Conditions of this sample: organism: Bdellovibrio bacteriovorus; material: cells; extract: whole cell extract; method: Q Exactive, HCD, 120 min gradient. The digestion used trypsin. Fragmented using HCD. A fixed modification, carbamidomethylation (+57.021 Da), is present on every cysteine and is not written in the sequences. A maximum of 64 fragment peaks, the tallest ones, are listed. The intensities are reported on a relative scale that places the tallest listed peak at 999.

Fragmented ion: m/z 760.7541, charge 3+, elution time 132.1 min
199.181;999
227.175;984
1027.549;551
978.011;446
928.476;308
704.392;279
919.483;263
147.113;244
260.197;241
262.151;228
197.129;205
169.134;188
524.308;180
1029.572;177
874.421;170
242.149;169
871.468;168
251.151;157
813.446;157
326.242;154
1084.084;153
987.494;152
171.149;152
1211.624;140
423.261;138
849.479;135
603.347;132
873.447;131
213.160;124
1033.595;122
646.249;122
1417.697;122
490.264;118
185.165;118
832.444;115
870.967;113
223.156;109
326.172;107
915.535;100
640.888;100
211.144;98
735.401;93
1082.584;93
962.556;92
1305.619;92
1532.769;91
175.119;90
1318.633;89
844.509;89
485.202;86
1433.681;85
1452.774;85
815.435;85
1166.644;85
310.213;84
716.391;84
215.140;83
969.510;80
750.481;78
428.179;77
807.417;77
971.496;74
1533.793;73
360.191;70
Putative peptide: ILVVDDTEDNRFLLLTYLK - 99%
Modified residues: none
Theoretical neutral mass: 2279.2413 Da
Backbone bonds with an ion: 13 of 18
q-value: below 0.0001
Measured neutral mass: 2279.240 Da
Peak assignments:
199.18 → a2
227.18 → b2
1027.55 → y17++
978.01 → y16++
928.48 → y15++
147.11 → y1
260.20 → y2
197.13 → LT-H2O internal
524.31 → y4
871.47 → y14++ isotope
813.45 → y13++
326.24 → b3
1084.08 → y18++
423.26 → y3
213.16 → LV internal
1417.70 → b12
185.17 → LV-CO internal
870.97 → y14++
640.89 → y10++
215.14 → LT internal
750.48 → y6
Probable second peptide in the scan: IPVEAYILQFAEK/2 at m/z 760.92, with b2 211.14, b3 310.21, y6 735.40, y9 1082.58, y10 1211.62